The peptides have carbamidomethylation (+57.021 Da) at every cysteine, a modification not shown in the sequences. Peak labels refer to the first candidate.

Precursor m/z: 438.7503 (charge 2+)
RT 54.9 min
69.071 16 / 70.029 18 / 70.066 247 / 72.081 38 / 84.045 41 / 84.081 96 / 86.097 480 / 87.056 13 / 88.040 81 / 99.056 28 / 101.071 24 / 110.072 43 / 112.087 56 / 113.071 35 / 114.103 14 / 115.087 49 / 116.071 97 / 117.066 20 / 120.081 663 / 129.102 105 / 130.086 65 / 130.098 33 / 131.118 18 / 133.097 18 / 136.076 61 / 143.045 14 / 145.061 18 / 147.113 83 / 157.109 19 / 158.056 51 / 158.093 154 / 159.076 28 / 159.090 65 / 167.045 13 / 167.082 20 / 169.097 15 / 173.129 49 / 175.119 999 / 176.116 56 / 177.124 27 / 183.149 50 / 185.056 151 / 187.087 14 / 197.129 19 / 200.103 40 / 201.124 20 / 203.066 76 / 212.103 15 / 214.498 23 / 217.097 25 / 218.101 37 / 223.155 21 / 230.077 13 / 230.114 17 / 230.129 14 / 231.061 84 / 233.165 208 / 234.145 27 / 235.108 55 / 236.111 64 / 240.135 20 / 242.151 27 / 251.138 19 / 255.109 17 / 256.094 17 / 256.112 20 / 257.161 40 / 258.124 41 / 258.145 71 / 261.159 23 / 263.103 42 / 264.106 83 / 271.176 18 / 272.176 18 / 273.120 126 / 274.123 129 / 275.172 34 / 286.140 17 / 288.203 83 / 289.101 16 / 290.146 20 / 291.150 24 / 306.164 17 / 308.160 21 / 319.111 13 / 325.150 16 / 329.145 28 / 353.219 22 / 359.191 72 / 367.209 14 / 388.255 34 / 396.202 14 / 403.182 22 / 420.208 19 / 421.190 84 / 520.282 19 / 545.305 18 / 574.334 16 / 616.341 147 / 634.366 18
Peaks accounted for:
175.119 → y(1) +R
288.203 → y(2) +I
545.305 → y(4) +QE
616.341 → y(5) +A
261.159 → b(2) +FI
157.109 → y(1)-H2O
158.093 → y(1)-NH3
271.176 → y(2)-NH3
233.165 → a(2)
200.103 → int. AQ
329.145 → int. AQE
84.045 → imm E-H2O
86.097 → imm L/I
101.071 → imm Q
112.087 → imm R-NH3
120.081 → imm F
Best match: FIAQEIR (moderate)
Precursor neutral mass: 875.486 Da

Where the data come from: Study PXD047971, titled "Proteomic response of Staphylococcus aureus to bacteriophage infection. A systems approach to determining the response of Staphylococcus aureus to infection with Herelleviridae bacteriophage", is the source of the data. The biological source of the sample is Staphylococcus aureus. Recorded for this sample: strain: SA191REV (sequence type 239); material: cells; medium: LB. Peptides were produced with trypsin as the protease. Spectra were acquired on Q Exactive HF.